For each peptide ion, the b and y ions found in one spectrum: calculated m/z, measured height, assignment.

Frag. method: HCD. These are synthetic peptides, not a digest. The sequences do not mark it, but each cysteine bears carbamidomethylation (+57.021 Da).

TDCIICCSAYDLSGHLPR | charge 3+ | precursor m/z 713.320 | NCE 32
1375.642(32) y(12)
1215.612(85) y(11)
1128.580(23) y(10)
1057.542(100) y(9)
894.479(59) y(8)
881.424(12) y(15)++
824.882(47) y(14)++
779.452(41) y(7)
768.340(70) y(13)++
688.325(33) y(12)++
666.368(55) y(6)
603.281(7) b(5)
564.793(10) y(10)++
529.275(24) y(9)++
522.315(8) y(4)
490.197(9) b(4)
385.256(13) y(3)
377.113(66) b(3)
272.172(53) y(2)
217.082(26) b(2)
175.119(42) y(1)

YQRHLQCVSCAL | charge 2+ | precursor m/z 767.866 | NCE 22
1172.563(6) b(9)
1085.531(35) b(8)
837.359(11) y(7)
826.432(15) b(6)
709.301(13) y(6)
702.319(100) b(11)++
698.373(21) b(5)
666.800(36) b(10)++
543.269(11) b(8)++
450.202(15) y(4)
448.230(4) b(3)
363.170(12) y(3)
292.129(5) b(2)

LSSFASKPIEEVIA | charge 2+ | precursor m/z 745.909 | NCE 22
1288.678(47) b(12)
1203.662(1) y(11)
1189.610(26) b(11)
1060.567(3) b(10)
1056.594(3) y(10)
985.556(4) y(9)
931.525(3) b(9)
898.524(1) y(8)
770.429(3) y(7)
721.388(7) b(7)
701.385(25) b(13)++
689.367(1) y(13)++
645.851(1) y(12)++
644.843(100) b(12)++
595.309(68) b(11)++
593.293(6) b(6)
560.293(1) y(5)
530.787(2) b(10)++
506.261(5) b(5)
435.224(2) b(4)
431.250(1) y(4)
302.207(3) y(3)
288.155(1) b(3)
203.139(35) y(2)
201.123(3) b(2)

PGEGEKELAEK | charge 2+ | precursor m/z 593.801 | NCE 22
1089.542(10) y(10)
1040.490(100) b(10)
1032.521(13) y(9)
911.447(33) b(9)
903.478(60) y(8)
840.410(12) b(8)
727.326(32) b(7)
717.414(34) y(6)
598.283(14) b(6)
589.319(14) y(5)
545.275(80) y(10)++
520.748(26) b(10)++
516.764(41) y(9)++
470.188(27) b(5)
460.277(42) y(4)
347.193(15) y(3)
284.124(61) b(3)
276.155(36) y(2)
155.081(6) b(2)
147.113(59) y(1)

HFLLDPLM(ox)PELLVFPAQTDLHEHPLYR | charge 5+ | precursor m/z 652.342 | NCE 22
1025.049(5) y(17)++
983.502(15) b(8)
968.507(5) y(16)++
911.965(11) y(15)++
862.431(24) y(14)++
841.455(2) b(14)++
836.466(32) b(7)
808.079(17) y(20)+++
788.897(46) y(13)++
767.921(9) b(13)++
759.067(100) y(19)+++
740.371(7) y(12)++
723.382(13) b(6)
718.386(12) b(12)++
704.852(9) y(11)++
683.702(2) y(17)+++
661.844(8) b(11)++
646.007(2) y(16)+++
640.823(5) y(10)++
626.330(32) b(5)
608.313(3) y(15)+++
575.290(14) y(14)+++
548.319(3) y(4)
532.785(2) y(8)++
526.267(33) y(13)+++
511.303(2) b(4)
492.255(41) b(8)++
476.243(1) y(7)++
418.737(18) b(7)++
362.195(14) b(6)++
175.119(1) y(1)

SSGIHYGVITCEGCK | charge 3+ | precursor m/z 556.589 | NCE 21
1023.460(1) y(9)
1015.521(5) b(10)
914.473(35) b(9)
867.370(16) y(7)
801.389(85) b(8)
790.863(11) y(14)++
761.327(3) b(14)++
754.286(100) y(6)
747.347(61) y(13)++
718.837(1) y(12)++
702.321(5) b(7)
681.311(1) b(13)++
662.295(5) y(11)++
653.238(54) y(5)
652.801(3) b(12)++
645.299(2) b(6)
593.765(1) y(10)++
588.279(5) b(11)++
512.234(1) y(9)++
508.264(25) b(10)++
493.208(22) y(4)
483.723(1) y(8)++
482.236(2) b(5)
457.740(20) b(9)++
434.189(33) y(7)++
401.198(12) b(8)++
377.647(57) y(6)++
364.165(11) y(3)
351.664(1) b(7)++
327.123(14) y(5)++
307.143(1) y(2)
232.093(1) b(3)
175.071(13) b(2)
147.113(2) y(1)

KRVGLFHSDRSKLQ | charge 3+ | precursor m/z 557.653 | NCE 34
833.448(15) y(7)
771.929(7) y(13)++
762.942(16) b(13)++
746.416(5) y(6)
706.399(28) b(12)++
701.446(8) b(6)
642.352(6) b(11)++
615.833(3) y(10)++
598.836(2) b(10)++
554.377(3) b(5)
485.757(6) y(8)++
463.272(2) b(8)++
419.756(10) b(7)++
316.198(3) y(5)++
285.203(2) b(2)
260.160(13) y(2)
147.076(100) y(1)

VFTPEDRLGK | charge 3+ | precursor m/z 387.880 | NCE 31
915.489(1) y(8)
814.442(40) y(7)
717.389(39) y(6)
588.346(22) y(5)
473.319(9) y(4)
458.248(12) y(8)++
407.725(100) y(7)++
359.198(2) y(6)++
348.192(1) b(3)
317.218(2) y(3)
294.677(2) y(5)++
247.144(10) b(2)
237.163(1) y(4)++
204.134(4) y(2)
147.113(9) y(1)

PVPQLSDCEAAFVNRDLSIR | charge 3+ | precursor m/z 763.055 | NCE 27
1095.552(1) y(19)++
1046.018(100) y(18)++
997.492(13) y(17)++
933.462(58) y(16)++
876.920(44) y(15)++
833.404(11) y(14)++
775.891(18) y(13)++
737.383(1) b(7)
695.875(3) y(12)++
631.354(6) y(11)++
603.346(1) y(5)
595.836(3) y(10)++
560.317(2) y(9)++
535.324(4) b(5)
488.319(10) y(4)
486.783(1) y(8)++
437.249(1) y(7)++
422.240(2) b(4)
294.181(1) b(3)
197.128(35) b(2)
175.119(5) y(1)

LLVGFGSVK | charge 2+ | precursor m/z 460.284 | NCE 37
806.477(19) y(8)
693.393(100) y(7)
594.325(94) y(6)
537.303(30) y(5)
390.235(21) y(4)
333.213(16) y(3)
246.181(30) y(2)
227.175(54) b(2)
147.113(69) y(1)

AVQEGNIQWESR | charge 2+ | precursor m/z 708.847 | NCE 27
1246.581(34) y(10)
1242.575(1) b(11)
1155.543(2) b(10)
1118.522(86) y(9)
1026.500(2) b(9)
989.480(100) y(8)
932.458(26) y(7)
840.421(5) b(8)
818.416(33) y(6)
712.362(18) b(7)
705.331(99) y(5)
673.328(5) y(11)++
623.794(56) y(10)++
599.278(11) b(6)
577.273(84) y(4)
559.765(1) y(9)++
495.244(1) y(8)++
485.235(7) b(5)
428.214(18) b(4)
409.711(1) y(6)++
391.194(46) y(3)
299.171(58) b(3)
262.151(46) y(2)
175.119(8) y(1)
171.113(50) b(2)

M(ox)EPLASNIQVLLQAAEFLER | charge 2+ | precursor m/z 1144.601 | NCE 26
1801.981(30) y(16)
1730.944(52) y(15)
1643.911(28) y(14)
1529.869(34) y(13)
1416.785(100) y(12)
1325.713(3) b(12)
1288.726(53) y(11)
1212.629(10) b(11)
1189.658(92) y(10)
1099.545(14) b(10)
1076.573(74) y(9)
1006.562(86) y(18)++
1000.477(10) b(9)
963.489(59) y(8)
901.494(2) y(16)++
872.418(25) b(8)
835.431(47) y(7)
764.394(35) y(6)
759.334(8) b(7)
693.357(19) y(5)
645.291(11) b(6)
564.314(29) y(4)
558.259(30) b(5)
487.222(24) b(4)
417.246(12) y(3)
374.138(14) b(3)
304.162(9) y(2)
277.085(30) b(2)
175.119(18) y(1)

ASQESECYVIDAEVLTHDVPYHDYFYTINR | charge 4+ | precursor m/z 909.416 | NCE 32
1702.786(14) y(13)
1502.203(9) y(24)++
1488.691(85) y(11)
1422.187(13) y(23)++
1340.656(46) y(22)++
1291.122(100) y(21)++
1234.579(91) y(20)++
1228.575(16) y(9)
1177.066(48) y(19)++
1141.547(26) y(18)++
1091.516(64) y(8)
1077.026(28) y(17)++
1027.492(45) y(16)++
1001.804(8) y(24)+++
976.489(70) y(7)
970.950(48) y(15)++
948.461(16) y(23)+++
920.426(38) y(14)++
894.106(19) y(22)+++
861.083(17) y(21)+++
823.389(10) y(20)+++
813.425(28) y(6)
794.383(47) y(12)++
785.046(11) y(19)+++
744.849(51) y(11)++
718.353(12) y(17)+++
685.330(12) y(16)+++
666.357(28) y(5)
632.252(10) b(6)
614.791(21) y(9)++
503.294(18) y(4)
416.178(36) b(4)
402.246(9) y(3)
289.162(9) y(2)
287.135(24) b(3)
175.119(20) y(1)
159.076(23) b(2)